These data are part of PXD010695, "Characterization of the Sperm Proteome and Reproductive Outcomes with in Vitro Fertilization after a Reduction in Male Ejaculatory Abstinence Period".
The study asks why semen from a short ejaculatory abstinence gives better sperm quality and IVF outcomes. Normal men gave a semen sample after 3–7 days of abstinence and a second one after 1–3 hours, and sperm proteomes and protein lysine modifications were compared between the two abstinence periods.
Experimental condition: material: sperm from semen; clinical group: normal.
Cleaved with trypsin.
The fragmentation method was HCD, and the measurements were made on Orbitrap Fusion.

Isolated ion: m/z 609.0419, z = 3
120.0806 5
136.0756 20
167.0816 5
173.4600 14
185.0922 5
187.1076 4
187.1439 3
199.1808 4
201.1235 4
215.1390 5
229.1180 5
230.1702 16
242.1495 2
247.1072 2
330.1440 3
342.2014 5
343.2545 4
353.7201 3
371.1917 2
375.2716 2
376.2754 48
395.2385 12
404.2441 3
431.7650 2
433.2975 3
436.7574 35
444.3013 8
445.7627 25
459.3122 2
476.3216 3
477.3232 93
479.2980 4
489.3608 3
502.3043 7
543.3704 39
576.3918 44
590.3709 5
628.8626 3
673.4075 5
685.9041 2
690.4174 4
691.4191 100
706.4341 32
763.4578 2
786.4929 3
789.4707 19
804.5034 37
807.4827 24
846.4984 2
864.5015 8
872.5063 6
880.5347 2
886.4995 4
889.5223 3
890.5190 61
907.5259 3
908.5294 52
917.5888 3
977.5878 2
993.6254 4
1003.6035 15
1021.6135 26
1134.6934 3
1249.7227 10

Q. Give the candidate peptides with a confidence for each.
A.
- [+229.1629]-LTVYTTLIDVTK[+229.1629] [99%]

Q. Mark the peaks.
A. y4 691.4191; y2 477.3232; b6-18 890.5190; b6 908.5294; y1 376.2754; y3 576.3918; b3 543.3704; y5 804.5034; b4 706.4341; b7 1021.6135; b5 807.4827; imm. Y 136.0756; b5-18 789.4707; tag ion 230.1702; b7-18 1003.6035; b9 1249.7227; b2 444.3013; y4-18 673.4075; internal-ID 229.1180; internal-LID 342.2014; internal-TL 215.1390; internal-TV 201.1235; a7 993.6254; b1 343.2545; y6 917.5888; internal-TL-28 187.1439; y5-18 786.4929; b8 1134.6934; a6 880.5347; y2-18 459.3122

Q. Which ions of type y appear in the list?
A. y1, y2, y3, y4, y5 and y6.